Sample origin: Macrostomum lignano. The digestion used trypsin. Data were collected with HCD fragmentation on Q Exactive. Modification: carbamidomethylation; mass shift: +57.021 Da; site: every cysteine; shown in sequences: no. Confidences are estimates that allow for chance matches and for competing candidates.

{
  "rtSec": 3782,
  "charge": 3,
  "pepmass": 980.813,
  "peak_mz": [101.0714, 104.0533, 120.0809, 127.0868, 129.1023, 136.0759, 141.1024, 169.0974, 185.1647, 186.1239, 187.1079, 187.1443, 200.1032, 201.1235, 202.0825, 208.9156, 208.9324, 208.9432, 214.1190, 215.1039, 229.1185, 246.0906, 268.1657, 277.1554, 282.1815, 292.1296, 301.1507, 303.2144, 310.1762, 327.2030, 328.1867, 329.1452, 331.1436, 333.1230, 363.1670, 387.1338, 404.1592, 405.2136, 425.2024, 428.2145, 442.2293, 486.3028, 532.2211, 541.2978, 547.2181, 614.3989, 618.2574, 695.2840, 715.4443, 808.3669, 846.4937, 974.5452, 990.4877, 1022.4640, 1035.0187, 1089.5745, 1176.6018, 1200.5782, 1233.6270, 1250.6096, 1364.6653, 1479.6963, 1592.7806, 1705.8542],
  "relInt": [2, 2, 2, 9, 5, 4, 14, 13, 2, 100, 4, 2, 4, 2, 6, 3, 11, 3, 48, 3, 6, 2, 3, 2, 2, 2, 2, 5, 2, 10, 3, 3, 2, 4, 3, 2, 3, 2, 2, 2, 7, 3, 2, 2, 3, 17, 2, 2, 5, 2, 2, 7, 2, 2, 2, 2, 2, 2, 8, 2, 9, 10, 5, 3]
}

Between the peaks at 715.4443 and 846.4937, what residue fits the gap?
The gap comes to 131.0494. The residue that fits is methionine (M), residue mass 131.0405.

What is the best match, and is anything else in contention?
NVIDVSNMAQYLIDMGSDQMTPTIRK, very high, 99%

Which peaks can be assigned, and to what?
m/z 101.0714: Imm-Q
m/z 104.0533: Imm-M
m/z 129.1023: y1-H2O
m/z 136.0759: Imm-Y
m/z 169.0974: internal-VS-H2O
m/z 186.1239: a2
m/z 187.1079: internal-VS
m/z 200.1032: internal-AQ
m/z 201.1235: internal-ID-CO
m/z 202.0825: internal-SN
m/z 214.1190: b2
m/z 215.1039: internal-DV
m/z 229.1185: internal-ID
m/z 246.0906: internal-NM
m/z 277.1554: internal-YL
m/z 292.1296: internal-QY
m/z 301.1507: internal-VSN
m/z 303.2144: y2
m/z 310.1762: b3-NH3
m/z 327.2030: b3
m/z 328.1867: internal-VID
m/z 331.1436: internal-MAQ
m/z 333.1230: internal-SNM
m/z 363.1670: internal-AQY
m/z 404.1592: internal-SNMA
m/z 405.2136: internal-QYL
m/z 425.2024: b4-NH3
m/z 442.2293: b4
m/z 541.2978: b5
m/z 614.3989: y5
m/z 715.4443: y6
m/z 846.4937: y7
m/z 974.5452: y8
m/z 990.4877: y17-NH3²⁺
m/z 1089.5745: y9
m/z 1176.6018: y10
m/z 1200.5782: y21²⁺
m/z 1233.6270: y11
m/z 1364.6653: y12
m/z 1479.6963: y13
m/z 1592.7806: y14
m/z 1705.8542: y15

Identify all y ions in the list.
y2, y5, y6, y7, y8, y9, y10, y11, y12, y13, y14, y15 and y21.